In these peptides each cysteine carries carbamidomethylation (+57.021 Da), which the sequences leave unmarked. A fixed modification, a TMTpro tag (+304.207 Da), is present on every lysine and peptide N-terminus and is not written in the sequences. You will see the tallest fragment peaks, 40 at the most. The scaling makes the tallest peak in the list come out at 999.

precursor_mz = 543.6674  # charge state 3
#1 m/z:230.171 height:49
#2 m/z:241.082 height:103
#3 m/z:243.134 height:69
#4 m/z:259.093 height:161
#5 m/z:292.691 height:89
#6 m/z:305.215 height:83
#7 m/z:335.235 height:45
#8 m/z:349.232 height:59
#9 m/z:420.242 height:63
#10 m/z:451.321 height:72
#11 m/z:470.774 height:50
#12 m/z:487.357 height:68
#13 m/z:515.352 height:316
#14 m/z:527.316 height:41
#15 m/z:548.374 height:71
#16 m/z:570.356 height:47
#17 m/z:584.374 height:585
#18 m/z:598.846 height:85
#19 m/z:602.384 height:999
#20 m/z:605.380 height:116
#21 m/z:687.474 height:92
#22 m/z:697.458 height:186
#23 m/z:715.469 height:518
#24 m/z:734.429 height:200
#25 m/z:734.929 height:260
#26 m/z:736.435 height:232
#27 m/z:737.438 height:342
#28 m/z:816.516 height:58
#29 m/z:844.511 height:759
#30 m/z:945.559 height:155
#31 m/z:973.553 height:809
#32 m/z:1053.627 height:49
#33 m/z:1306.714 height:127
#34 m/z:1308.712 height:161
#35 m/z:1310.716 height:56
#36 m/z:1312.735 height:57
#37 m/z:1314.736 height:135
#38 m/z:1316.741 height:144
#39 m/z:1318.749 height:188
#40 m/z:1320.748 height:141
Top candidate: no peptide assigned
Measured neutral mass: 1627.980 Da

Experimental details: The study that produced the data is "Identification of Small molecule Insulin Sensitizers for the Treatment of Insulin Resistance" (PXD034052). The specimen is from Mus musculus. Recorded for this sample: multiplex: pooled TMTpro-16plex channels of mixed experimental conditions. Proteins were digested with trypsin. Acquisition details: instrument Orbitrap Eclipse, fragmentation HCD.